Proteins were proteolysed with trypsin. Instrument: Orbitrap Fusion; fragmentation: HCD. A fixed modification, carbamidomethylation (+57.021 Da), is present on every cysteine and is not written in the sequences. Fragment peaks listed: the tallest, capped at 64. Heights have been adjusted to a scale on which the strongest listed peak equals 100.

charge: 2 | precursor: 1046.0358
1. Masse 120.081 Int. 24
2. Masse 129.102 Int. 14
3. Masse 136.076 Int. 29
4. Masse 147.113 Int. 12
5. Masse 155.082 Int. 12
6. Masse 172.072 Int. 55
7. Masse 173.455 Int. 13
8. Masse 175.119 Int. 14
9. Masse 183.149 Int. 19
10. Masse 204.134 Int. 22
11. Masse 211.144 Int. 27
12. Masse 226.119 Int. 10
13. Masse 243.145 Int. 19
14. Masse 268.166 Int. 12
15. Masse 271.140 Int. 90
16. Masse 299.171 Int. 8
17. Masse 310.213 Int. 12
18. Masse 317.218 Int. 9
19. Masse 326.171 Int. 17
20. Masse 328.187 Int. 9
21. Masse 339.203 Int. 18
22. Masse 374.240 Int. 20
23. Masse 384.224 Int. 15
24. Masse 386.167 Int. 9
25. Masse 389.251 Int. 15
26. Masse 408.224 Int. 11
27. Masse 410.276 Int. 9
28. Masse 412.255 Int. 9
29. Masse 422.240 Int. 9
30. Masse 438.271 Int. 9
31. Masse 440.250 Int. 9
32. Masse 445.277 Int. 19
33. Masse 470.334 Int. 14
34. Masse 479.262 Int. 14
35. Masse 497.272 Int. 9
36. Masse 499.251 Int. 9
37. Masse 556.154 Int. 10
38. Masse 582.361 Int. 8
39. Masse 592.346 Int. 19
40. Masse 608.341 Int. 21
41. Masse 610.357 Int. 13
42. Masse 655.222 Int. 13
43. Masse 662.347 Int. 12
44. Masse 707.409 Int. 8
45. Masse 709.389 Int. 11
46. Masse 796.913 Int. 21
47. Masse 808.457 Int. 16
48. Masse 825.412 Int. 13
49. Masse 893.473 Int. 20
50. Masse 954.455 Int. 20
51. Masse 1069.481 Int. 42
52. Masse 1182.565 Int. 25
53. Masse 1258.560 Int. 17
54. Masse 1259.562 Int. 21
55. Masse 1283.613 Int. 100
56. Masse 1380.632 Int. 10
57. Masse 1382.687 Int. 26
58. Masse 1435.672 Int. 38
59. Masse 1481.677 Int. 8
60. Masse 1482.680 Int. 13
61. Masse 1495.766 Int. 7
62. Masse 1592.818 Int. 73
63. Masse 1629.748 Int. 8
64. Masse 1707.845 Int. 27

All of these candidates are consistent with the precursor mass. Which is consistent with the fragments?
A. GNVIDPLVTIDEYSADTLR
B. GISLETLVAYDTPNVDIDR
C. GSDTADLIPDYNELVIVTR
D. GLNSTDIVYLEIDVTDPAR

A; GNVIDPLVTIDEYSADTLR. For the b and y ions, the match counts are 19 for A, 1 for B, 1 for C and 1 for D.

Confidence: near certain, 99%
Annotation:
136.076 → immonium Y
172.072 → b2
175.119 → y1
183.149 → int(PL-CO)
211.144 → int(PL)
243.145 → a3
271.140 → b3
310.213 → int(PLV)
326.171 → int(IDP)
328.187 → int(VID)
384.224 → b4
389.251 → y3
499.251 → b5
662.347 → y6
709.389 → b7
796.913 → y14++
808.457 → b8
825.412 → y7
954.455 → y8
1069.481 → y9
1182.565 → y10
1283.613 → y11
1382.687 → y12
1495.766 → y13
1592.818 → y14
1707.845 → y15